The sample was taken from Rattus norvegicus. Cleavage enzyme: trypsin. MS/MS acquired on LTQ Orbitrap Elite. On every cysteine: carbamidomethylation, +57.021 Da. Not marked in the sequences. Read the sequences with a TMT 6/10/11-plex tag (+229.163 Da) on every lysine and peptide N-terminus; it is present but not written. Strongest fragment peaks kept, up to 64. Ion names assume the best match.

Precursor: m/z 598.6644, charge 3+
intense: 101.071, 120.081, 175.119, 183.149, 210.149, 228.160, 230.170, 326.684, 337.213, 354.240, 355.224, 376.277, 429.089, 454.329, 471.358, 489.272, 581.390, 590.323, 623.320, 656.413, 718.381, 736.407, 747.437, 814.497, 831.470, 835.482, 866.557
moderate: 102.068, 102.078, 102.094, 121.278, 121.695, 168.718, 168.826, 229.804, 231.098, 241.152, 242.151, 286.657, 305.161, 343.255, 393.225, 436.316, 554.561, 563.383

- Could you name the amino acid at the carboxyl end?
  That is arginine (R).

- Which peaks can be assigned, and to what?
  175.119 -> y(1) +R, 393.225 -> y(3) +AF, 623.320 -> y(5) +TE, 736.407 -> y(6) +L, 835.482 -> y(7) +V, 489.272 -> b(2) +VC, 590.323 -> b(3) +T, 718.381 -> b(4) +Q, 831.470 -> b(5) +L, 305.161 -> y(2)-NH3, 101.071 -> immonium Q, 120.081 -> immonium F, 230.170 -> tag ion

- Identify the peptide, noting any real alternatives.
  VCTQLQVLTEAFR - firm

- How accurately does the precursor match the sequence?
  Compared with the calculated m/z (598.6642), the error amounts to +0.3 ppm.

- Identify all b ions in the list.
  b2, b3, b4 and b5.